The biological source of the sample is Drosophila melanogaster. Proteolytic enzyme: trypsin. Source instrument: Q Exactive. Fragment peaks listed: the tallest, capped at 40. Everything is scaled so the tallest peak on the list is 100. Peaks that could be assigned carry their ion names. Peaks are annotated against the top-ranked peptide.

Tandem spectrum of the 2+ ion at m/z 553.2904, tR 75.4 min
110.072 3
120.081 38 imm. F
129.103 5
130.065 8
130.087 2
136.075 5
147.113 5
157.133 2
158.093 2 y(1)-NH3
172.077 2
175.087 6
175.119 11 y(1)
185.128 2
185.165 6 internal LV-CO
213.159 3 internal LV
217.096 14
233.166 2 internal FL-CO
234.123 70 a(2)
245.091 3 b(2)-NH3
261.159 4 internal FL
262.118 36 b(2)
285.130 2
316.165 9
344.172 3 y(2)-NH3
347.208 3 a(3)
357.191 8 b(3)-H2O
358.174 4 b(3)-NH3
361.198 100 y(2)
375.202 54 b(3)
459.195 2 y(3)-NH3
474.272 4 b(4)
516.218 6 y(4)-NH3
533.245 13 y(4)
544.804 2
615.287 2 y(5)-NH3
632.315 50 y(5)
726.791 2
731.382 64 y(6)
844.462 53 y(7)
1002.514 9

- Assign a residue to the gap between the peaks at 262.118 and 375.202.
  The spacing comes out at 113.084. That corresponds to leucine or isoleucine (L/I), residue mass 113.084.

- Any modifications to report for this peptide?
  No, none.

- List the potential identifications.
  NFLVVGDWR
Confidence: very strong